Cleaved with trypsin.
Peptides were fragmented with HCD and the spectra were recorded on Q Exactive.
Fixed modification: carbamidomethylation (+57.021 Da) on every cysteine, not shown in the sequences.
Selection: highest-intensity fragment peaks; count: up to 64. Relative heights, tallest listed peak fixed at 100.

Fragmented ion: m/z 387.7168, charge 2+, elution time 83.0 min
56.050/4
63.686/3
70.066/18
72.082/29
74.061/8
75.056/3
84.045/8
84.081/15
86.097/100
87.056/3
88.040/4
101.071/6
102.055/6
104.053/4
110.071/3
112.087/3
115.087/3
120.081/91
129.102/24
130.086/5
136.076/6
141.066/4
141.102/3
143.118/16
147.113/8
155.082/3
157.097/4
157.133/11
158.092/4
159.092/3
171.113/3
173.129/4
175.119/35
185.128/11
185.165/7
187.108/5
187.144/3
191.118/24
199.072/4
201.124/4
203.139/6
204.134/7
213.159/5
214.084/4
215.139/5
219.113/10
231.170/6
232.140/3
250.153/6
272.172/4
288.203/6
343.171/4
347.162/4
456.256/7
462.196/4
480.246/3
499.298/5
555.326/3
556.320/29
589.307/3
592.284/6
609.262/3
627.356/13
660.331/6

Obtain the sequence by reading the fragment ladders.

Precursor (2+) at m/z 387.7168: neutral mass 773.419 Da.

y-ion series, C-terminus onward, starting at 19.018 (water plus a proton):
y1 175.119: +156.101 = R
y2 288.203: +113.084 = L/I
y4 499.298: +211.095 = a mass that would fit N + P
y5 556.320: +57.022 = G
y6 627.356: +71.036 = A
Difference between MH+ and the last y ion: 147.07 = F

So far the sequence reads FAG{211.095}LR, with masses in place of the unread parts. L = Leu or Ile.

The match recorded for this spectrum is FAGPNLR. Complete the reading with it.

PN weighs 211.096, for the gap of 211.095.
Total: 773.418 Da calculated, 773.419 Da from the precursor.

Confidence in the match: 95%
Fragment assignments: 70.066: immonium P; 86.097: immonium L/I; 87.056: immonium N; 112.087: immonium R-NH3; 120.081: immonium F; 155.082: int GP; 158.092: y1-NH3; 175.119: y1; 191.118: a2; 219.113: b2; 250.153: y4 2+; 288.203: y2; 499.298: y4; 556.320: y5; 627.356: y6